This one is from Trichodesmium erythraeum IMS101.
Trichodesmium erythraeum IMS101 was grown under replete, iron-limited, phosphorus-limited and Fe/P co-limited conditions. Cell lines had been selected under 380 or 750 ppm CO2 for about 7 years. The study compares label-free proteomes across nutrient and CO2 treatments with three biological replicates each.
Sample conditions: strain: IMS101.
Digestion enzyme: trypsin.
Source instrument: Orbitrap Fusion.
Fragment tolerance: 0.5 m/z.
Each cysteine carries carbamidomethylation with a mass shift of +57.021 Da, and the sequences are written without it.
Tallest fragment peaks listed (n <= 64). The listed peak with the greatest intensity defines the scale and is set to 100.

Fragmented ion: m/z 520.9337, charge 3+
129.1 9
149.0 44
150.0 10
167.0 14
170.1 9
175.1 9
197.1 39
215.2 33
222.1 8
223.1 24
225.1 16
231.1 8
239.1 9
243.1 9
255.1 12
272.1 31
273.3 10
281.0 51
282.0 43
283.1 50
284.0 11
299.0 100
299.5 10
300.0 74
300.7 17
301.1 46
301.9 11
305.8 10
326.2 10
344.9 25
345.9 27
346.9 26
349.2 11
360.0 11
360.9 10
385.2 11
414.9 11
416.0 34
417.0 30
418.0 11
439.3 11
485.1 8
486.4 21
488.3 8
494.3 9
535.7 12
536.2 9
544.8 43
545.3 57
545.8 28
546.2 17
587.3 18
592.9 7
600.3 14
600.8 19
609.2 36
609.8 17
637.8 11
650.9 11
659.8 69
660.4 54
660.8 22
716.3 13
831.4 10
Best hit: EITETRDETTIPR (secure)
Modifications: none | Molecular formula: C64H109N19O26 | Calculated monoisotopic mass: 1559.7791 Da | Backbone bonds with an ion: 10 of 12 | Protein's organism: Trichodesmium erythraeum | Neutral mass: 1559.779 Da | Residues whose order the peaks leave open: E1-I2, D7-E8
Ions assigned:
y1	175.1
a2	215.2
b2-18	225.1
b2	243.1
y2	272.1
b3-18	326.2
y3	385.2
y7(2+)	416.0
y4	486.4
y8(2+)	494.3
y9(2+)	545.3
y5	587.3
y10(2+)	609.2
y11(2+)	659.8
y6 or y12(2+)	716.3
y7	831.4